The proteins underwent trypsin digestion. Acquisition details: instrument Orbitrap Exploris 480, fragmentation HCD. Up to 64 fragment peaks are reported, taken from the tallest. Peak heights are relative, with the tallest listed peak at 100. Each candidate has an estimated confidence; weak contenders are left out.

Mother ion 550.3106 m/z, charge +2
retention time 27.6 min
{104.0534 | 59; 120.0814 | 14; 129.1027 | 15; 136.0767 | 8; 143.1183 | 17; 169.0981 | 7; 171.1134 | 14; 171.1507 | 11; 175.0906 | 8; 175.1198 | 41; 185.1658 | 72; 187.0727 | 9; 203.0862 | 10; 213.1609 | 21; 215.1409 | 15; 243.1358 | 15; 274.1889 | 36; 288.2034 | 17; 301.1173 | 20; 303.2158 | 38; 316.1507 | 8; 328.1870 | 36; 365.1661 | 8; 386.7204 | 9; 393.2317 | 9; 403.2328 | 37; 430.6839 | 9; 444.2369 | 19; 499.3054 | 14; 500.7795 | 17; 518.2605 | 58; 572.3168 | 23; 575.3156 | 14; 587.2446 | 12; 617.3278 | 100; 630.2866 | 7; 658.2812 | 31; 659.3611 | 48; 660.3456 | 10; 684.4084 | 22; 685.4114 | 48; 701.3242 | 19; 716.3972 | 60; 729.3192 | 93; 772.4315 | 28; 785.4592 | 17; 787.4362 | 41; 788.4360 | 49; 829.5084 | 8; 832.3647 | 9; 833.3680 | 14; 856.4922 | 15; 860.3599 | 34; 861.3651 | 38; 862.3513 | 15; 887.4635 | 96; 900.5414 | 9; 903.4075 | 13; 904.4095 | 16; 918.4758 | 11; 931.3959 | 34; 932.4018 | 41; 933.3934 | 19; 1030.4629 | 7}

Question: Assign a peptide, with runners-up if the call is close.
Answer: VIDLSGPDKR - 99%

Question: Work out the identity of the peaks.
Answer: 175.12: y_1 | 185.17: a_2 | 213.16: b_2 | 303.22: y_2 | 316.15: DLS internal | 328.19: b_3 | 386.72: y_7(2+) | 444.24: y_8(2+) | 500.78: y_9(2+) | 572.32: y_5 | 772.43: y_7 | 887.46: y_8

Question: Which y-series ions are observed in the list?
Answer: y1, y2, y5, y7, y8 and y9.